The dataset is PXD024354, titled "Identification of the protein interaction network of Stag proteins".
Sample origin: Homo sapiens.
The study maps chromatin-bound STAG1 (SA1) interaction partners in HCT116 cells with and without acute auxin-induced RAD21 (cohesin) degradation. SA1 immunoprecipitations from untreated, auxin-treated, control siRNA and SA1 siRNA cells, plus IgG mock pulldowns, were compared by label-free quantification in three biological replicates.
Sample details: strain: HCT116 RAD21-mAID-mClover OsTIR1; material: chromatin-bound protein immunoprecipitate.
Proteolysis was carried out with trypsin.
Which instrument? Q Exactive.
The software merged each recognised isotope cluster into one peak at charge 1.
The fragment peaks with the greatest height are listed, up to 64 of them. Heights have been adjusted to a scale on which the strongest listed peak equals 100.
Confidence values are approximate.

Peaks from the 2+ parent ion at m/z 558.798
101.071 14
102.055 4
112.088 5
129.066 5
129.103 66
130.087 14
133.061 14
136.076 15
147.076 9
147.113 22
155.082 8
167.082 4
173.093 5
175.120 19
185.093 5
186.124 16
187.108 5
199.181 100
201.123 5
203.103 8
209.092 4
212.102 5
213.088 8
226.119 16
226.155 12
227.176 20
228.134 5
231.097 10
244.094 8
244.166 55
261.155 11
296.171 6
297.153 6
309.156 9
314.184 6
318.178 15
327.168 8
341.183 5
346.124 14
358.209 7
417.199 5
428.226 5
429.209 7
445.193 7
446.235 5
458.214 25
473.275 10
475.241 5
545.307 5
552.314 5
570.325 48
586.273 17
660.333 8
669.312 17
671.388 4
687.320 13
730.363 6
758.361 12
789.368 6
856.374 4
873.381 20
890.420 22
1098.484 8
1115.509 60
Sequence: LITEDVQGKN - confident, 99%
Modifications: none
Cleavages seen: 8 of 9
Precursor neutral mass: 1115.581 Da
Stretches of unproven order: none
Labelled peaks: 199.18 a_2 | 890.42 y_8 | 227.18 b_2 | 873.38 y_8-NH3 | 318.18 y_3 | 346.12 internal TED | 101.07 imm(Q) | 133.06 y_1 | 261.16 y_2 | 660.33 y_6 | 429.21 y_4-NH3 | 445.19 internal TEDV | 314.18 internal QGK | 789.37 y_7 | 446.24 y_4 | 428.23 y_4-H2O | 545.31 y_5 | 102.06 imm(E)